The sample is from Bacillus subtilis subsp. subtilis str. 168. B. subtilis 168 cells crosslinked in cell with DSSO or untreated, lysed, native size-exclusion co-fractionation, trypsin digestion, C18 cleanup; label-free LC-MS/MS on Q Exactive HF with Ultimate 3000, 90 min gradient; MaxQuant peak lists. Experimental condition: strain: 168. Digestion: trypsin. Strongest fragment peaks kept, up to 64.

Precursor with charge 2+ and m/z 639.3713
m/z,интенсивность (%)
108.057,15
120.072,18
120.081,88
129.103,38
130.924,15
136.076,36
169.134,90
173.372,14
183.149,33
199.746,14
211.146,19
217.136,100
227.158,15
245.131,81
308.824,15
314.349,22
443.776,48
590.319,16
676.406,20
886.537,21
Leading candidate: LMFPILMLTAK
Estimated probability: 90%
Formula: C61H104N12O13S2
Error: -0.5 ppm
Backbone bonds with an ion: 3 of 10
Protein match: Alkaline phosphatase synthesis transcriptional regulatory protein PhoP (phoP, P13792)
Location: 73-83
Taxon: Bacillus subtilis
Residues the ladder does not order: L1-M2, P4-I5, L6-K11
Marked peaks: 676.406 -> y6, 886.537 -> y8, 443.776 -> y8 2+, 245.131 -> b2, 129.103 -> y1-H2O, 217.136 -> a2, 183.149 -> internal PI-CO, 211.146 -> internal PI, 120.081 -> immonium F